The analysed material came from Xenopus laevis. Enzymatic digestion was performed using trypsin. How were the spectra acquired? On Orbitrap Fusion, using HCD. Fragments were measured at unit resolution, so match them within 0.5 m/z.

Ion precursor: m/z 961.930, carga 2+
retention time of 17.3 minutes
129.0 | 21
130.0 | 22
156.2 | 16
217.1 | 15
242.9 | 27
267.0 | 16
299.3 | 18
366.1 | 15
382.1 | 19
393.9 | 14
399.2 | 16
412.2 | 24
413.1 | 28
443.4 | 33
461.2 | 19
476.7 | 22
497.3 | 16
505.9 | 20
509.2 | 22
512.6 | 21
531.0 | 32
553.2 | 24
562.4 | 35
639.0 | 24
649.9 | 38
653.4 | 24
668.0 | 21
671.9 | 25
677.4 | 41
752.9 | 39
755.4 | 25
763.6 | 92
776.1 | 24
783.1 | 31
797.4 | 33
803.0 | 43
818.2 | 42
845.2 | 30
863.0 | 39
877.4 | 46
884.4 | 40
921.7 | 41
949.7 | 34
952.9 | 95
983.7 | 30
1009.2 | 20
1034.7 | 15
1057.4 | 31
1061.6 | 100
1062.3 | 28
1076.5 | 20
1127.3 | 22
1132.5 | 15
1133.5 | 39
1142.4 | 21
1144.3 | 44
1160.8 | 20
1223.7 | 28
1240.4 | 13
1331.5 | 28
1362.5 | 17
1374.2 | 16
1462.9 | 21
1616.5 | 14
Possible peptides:
* QMNSTDNAPSNISGASSNK [99%]
PTMs: none | Formula: C74H123N25O33S | Matched intensity: 26% | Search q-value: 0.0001 | Taxon: Xenopus laevis | Observed mass: 1921.845 Da | Residues whose order the peaks leave open: Q1-S4, N7-A8, P9-S10, I12-K19
Fragment matches: 461.2: b4 | 562.4: b5 | 677.4: b6 | 763.6: y8 | 877.4: y9 | 952.9: precursor-H2O++ | 1061.6: y11 | 1132.5: y12 or a11 | 1142.4: b11-H2O | 1462.9: y15